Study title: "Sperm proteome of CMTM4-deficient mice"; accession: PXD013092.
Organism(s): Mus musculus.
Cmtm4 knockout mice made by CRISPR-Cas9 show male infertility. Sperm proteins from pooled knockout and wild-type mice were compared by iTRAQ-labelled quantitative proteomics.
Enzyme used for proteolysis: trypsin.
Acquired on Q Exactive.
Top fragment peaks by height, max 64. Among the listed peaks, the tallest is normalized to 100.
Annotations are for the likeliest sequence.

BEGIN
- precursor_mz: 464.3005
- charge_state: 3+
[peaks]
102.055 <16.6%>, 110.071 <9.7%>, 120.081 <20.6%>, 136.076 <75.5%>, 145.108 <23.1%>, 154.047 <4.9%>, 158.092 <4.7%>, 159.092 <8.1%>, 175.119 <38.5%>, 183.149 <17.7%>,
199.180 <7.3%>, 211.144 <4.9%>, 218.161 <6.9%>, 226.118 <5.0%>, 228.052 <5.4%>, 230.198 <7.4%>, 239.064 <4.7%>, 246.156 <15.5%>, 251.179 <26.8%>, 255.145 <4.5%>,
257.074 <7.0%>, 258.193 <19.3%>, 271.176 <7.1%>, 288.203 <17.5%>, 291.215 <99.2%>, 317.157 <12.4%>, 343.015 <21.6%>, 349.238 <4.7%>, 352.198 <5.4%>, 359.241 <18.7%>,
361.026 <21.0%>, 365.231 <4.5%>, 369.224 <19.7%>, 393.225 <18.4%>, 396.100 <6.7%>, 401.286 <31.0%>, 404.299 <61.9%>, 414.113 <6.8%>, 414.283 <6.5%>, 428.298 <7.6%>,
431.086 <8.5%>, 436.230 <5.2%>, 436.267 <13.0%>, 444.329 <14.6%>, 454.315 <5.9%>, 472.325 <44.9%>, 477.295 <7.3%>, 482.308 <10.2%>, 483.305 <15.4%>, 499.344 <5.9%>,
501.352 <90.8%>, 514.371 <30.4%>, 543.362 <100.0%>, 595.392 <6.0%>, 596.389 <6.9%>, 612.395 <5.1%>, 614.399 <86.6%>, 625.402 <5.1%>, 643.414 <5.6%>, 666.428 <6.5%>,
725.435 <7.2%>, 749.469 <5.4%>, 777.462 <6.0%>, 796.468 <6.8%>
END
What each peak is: 291.215 (y1 +K[iTRAQ4plex]); 404.299 (y2 +L); 501.352 (y3 +P); 251.179 (y3^2+); 258.193 (b1 +[iTRAQ4plex]-I); 359.241 (b2 +T); 472.325 (b3 +L); 543.362 (b4 +A); 614.399 (b5 +A); 777.462 (b6 +Y); 454.315 (b3-18); 596.389 (b5-18); 230.198 (a1); 444.329 (a3); 749.469 (a6); 183.149 (LP-28 internal); 211.144 (LP internal); 136.076 (imm Y); 145.108 (cleaved tag)
Assignment: [iTRAQ4plex]-ITLAAYLPLK[iTRAQ4plex] [very strong, 99%]
Modifications: an iTRAQ 4-plex tag on the N-terminus and an iTRAQ 4-plex tag on K10
Molecular formula: C62[13C]6H115N13[15N]2O15
Precursor error: -3.0 ppm
Intensity explained: 59%
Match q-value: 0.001
Stretches of unproven order: none